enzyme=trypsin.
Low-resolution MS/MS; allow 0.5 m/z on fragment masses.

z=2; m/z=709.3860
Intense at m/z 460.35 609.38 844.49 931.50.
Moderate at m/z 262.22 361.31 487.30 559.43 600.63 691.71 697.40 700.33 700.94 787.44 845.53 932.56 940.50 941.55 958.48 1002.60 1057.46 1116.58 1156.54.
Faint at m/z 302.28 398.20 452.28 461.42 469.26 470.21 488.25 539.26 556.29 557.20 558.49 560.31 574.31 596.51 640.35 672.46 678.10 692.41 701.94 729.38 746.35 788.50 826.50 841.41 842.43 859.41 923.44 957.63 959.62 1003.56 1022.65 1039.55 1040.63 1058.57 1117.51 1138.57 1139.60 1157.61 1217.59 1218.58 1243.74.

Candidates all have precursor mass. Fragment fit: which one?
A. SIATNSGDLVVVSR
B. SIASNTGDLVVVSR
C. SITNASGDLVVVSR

Answer: C
Matched b and y ion counts: 18 for A, 16 for B and 22 for C.

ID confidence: 0.99
What each peak is: y2 262.22; b3 302.28; y3 361.31; b4-18 398.20; y4 460.35; y4 13C 461.42; b5-18 469.26; b5 487.30; b5 13C 488.25; b6-18 556.29; y5 559.43; y5 13C 560.31; b6 574.31; y12^2+ 609.38; y6 672.46; prec-18^2+ 700.33; b8-17 729.38; b8 746.35; y7 787.44; y7 13C 788.50; y8-18 826.50; b9-18 841.41; y8 844.49; y8 13C 845.53; b9 859.41; y9 931.50; y9 13C 932.56; b10-18 940.50; b10-17 941.55; b10 958.48; b10 13C 959.62; y10 1002.60; y10 13C 1003.56; b11-18 1039.55; b11-17 1040.63; b11 1057.46; b11 13C 1058.57; y11 1116.58; y11 13C 1117.51; b12-18 1138.57; b12 1156.54; b12 13C 1157.61; y12 1217.59; y12 13C 1218.58; b13 1243.74